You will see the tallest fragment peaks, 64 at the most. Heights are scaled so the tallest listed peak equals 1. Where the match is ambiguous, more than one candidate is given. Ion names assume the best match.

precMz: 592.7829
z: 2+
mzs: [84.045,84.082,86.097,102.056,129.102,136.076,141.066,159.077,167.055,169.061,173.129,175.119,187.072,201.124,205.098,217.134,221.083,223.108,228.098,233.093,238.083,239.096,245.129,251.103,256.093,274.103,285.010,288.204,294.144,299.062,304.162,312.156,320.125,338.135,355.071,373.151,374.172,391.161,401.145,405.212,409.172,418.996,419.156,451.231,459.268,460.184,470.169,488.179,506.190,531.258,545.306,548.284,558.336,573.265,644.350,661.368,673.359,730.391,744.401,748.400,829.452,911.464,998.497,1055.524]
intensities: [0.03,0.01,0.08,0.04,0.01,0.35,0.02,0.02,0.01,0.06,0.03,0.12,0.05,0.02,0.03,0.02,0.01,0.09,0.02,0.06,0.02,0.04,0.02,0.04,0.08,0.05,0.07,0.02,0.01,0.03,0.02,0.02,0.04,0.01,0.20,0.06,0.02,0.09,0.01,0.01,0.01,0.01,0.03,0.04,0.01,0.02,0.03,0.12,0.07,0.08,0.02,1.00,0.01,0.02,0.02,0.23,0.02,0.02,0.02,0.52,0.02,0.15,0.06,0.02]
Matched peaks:
  175.119 y1 +R
  304.162 y2 +E
  451.231 y3 +F
  548.284 y4 +P
  661.368 y5 +L
  748.400 y6 +S
  911.464 y7 +Y
  998.497 y8 +S
  1055.524 y9 +G
  187.072 b2 +EG
  274.103 b3 +S
  531.258 y4-NH3
  730.391 y6-H2O
  169.061 b2-H2O
  256.093 b3-H2O
  419.156 b4-H2O
  506.190 b5-H2O
  102.056 a1
  159.077 a2
  173.129 int SL-CO
  201.124 int SL
  217.134 int PF-CO
  223.108 int SY-CO
  233.093 int SY-H2O
  245.129 int PF
  251.103 int SY
  320.125 int SYS-H2O
  338.135 int SYS
  374.172 int PFE
  84.045 imm E-H2O
  86.097 imm L/I
  136.076 imm Y
Likeliest peptide: EGSYSLPFER (confidence 0.99)
Modified residues: none; Formula: C53H77N13O18; Monoisotopic mass: 1183.5510 Da; Precursor error: +0.2 ppm; Intensity explained: 77%; Cleavages seen: 9 of 9; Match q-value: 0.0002; Precursor neutral mass: 1183.551 Da; Residues whose order the peaks leave open: none

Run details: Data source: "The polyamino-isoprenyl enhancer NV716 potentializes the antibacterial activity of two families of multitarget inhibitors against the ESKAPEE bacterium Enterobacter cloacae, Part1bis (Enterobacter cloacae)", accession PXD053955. Origin (species): Enterobacter cloacae. Experimental condition: strain: ATCC 23355; material: cell lysate; extract: streptavidin enrichment of click-labelled proteins. Protease for the digest: trypsin. MS/MS acquired on Q Exactive Plus. Processing: isotope clusters collapsed and converted to charge 1; other peaks left as measured.